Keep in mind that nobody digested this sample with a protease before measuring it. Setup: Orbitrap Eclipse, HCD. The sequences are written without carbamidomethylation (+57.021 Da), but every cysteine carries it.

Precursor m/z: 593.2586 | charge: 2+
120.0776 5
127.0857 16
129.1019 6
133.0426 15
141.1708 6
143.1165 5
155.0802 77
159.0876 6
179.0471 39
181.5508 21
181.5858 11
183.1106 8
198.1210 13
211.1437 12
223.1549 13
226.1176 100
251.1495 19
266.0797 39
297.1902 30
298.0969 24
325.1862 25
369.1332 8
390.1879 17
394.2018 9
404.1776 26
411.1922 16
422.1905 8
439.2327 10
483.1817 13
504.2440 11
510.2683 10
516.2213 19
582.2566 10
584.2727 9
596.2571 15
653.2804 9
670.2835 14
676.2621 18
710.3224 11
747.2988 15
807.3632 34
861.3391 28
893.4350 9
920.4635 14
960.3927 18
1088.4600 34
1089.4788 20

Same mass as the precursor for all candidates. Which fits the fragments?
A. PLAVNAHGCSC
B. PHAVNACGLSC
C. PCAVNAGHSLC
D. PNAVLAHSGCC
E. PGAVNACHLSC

Select E (PGAVNACHLSC). Matched b and y ions: 5 for A, 6 for B, 6 for C, 3 for D and 16 for E.

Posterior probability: 0.99
Labelled peaks: 127.0857 = a2, 133.0426 = imm(C(cam)), 155.0802 = b2, 179.0471 = y1, 198.1210 = a3, 223.1549 = HL-CO internal, 226.1176 = b3, 251.1495 = HL internal, 266.0797 = y2, 297.1902 = a4, 298.0969 = CH internal, 325.1862 = b4, 369.1332 = ACH internal, 404.1776 = b8²⁺, 439.2327 = b5, 504.2440 = b10²⁺, 510.2683 = b6, 516.2213 = y4, 653.2804 = b7-NH3, 676.2621 = y5, 747.2988 = y6, 807.3632 = b8, 861.3391 = y7, 960.3927 = y8, 1088.4600 = y10